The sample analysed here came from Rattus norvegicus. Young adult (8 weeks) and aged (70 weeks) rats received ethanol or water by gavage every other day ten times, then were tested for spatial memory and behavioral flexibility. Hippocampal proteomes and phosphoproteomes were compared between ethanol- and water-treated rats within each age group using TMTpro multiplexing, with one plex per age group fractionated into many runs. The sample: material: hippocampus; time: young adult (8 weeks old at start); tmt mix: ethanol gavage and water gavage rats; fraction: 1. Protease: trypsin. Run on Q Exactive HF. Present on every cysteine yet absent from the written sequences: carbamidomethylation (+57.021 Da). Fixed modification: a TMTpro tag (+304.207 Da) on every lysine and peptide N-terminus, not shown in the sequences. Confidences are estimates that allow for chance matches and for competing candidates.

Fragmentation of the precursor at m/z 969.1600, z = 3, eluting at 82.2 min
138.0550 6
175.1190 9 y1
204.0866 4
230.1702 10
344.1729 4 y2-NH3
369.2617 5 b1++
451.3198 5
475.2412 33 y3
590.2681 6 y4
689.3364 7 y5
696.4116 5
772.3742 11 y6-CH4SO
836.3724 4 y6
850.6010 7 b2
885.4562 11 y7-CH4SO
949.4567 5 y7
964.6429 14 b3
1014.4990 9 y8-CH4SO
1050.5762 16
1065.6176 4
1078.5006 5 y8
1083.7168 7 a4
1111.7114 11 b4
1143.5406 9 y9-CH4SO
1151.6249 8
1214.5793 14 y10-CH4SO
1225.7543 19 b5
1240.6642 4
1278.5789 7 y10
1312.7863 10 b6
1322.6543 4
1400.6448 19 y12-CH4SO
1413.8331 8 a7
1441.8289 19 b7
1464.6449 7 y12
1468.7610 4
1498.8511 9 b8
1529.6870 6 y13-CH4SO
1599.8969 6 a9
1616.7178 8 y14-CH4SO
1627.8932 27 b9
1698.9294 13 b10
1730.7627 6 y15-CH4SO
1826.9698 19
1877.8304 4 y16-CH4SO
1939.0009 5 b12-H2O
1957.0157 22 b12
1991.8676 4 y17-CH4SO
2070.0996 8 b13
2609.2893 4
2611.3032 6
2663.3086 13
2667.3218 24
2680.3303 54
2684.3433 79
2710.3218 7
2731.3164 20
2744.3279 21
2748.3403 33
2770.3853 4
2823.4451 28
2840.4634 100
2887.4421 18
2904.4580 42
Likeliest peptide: KLNFNSEGEAEELM[Oxidation]VDNWR
Confidence in the match: 0.99
Error: +0.3 ppm; Matched intensity: 41%; Cleavages seen: 17 of 18; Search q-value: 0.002; Protein: Carbonic anhydrase 2 (Ca2, P27139); Location: 227-245; Precursor neutral mass: 2904.458 Da; Order taken from the database: N17-W18